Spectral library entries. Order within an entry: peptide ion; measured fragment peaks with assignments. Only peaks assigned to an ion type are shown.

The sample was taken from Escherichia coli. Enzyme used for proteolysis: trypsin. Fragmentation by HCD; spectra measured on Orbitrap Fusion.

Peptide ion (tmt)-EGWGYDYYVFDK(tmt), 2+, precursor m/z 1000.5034
120.081[5] = immonium F
136.075[16] = immonium Y
159.091[5] = immonium W
244.108[5] = internal GW
279.097[5] = internal YD
327.133[4] = internal YY
331.224[32] = a1
336.119[8] = internal GYD
359.219[46] = b1
376.282[100] = y1
388.245[7] = a2
416.240[37] = b2
442.161[7] = internal YDY
491.309[21] = y2
574.325[39] = a3
602.320[23] = b3
638.377[33] = y3
659.341[24] = b4
737.445[20] = y4
794.409[18] = a5
822.404[13] = b5
900.508[12] = y5
937.430[99] = b6
1063.571[21] = y6
1072.499[12] = a7
1100.494[31] = b7
1178.599[6] = y7
1235.562[20] = a8
1263.558[26] = b8
1362.624[14] = b9
1398.683[8] = y9
1624.720[9] = b11
Match confidence: very high

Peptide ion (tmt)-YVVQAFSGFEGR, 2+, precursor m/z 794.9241
120.080[50] = immonium F
158.092[19] = y1-NH3
175.118[36] = y1
232.140[47] = y2
365.244[44] = a1
393.238[100] = b1
464.311[22] = a2
492.307[77] = b2
591.375[31] = b3
719.432[39] = b4
785.921[17] = p-H2O++
790.471[33] = b5
870.404[17] = y8
937.537[15] = b6
998.466[32] = y9
1081.591[16] = b8
1097.536[40] = y10
1196.600[49] = y11
Match confidence: very high

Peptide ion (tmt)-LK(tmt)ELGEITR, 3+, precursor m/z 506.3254
158.092[12] = y1-NH3
175.119[43] = y1
259.140[13] = y2-NH3
276.166[5] = y2
300.155[4] = internal ELG
315.265[6] = a1
343.260[8] = b1
350.765[8] = b2++
389.250[12] = y3
415.287[26] = b3++
471.828[14] = b4++
500.319[8] = p-H2O+++
500.340[23] = b5++
500.654[8] = p-NH3+++
564.861[100] = b6++
575.314[11] = y5
587.856[16] = y8++
621.402[27] = b7++
662.922[7] = b8-H2O++
688.398[12] = y6
817.440[10] = y7
1128.711[4] = b6
Match confidence: very high